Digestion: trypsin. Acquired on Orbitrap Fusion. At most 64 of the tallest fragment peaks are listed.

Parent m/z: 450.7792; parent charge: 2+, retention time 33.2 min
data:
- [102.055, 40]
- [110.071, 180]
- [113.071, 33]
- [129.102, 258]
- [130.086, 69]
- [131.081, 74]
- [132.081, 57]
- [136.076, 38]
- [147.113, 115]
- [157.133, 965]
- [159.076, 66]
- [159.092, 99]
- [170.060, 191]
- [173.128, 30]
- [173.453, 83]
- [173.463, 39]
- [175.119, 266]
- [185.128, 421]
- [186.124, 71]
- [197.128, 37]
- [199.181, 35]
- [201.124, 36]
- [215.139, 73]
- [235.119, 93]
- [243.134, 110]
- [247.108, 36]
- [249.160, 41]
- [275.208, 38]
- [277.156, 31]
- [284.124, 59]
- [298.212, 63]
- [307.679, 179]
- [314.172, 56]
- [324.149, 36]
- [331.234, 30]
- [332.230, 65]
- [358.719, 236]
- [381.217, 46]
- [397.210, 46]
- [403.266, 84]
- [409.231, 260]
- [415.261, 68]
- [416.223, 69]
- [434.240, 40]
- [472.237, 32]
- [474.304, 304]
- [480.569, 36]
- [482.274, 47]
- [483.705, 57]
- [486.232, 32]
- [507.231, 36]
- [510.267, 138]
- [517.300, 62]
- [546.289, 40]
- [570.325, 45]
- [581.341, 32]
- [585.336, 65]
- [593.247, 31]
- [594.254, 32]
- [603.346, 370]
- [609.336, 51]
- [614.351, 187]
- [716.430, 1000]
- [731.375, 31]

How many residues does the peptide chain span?
Residues: 9.

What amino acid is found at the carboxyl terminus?
That is lysine (K).

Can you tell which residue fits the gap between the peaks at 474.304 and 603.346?
Gap: 129.042 | Match: glutamate (E) | Residue mass: 129.043

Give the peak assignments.
* 147.113 = y1
* 275.208 = y2
* 332.230 = y3
* 403.266 = y4
* 474.304 = y5
* 603.346 = y6
* 716.430 = y7
* 358.719 = y7 2+
* 415.261 = y8 2+
* 185.128 = b2
* 298.212 = b3
* 129.102 = y1-H2O
* 130.086 = y1-NH3
* 585.336 = y6-H2O
* 157.133 = a2
* 186.124 = int GK
* 215.139 = int LE-CO
* 243.134 = int LE
* 314.172 = int LEA
* 102.055 = Imm-E

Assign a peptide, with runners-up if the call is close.
AILEAAGKK (99%)
Probably mixed in: GTPHNSAAPGEIAK, charge 3, m/z 450.57; its peaks: b2 159.076, y3 331.234, b5 507.231, y5 517.300, y6 614.351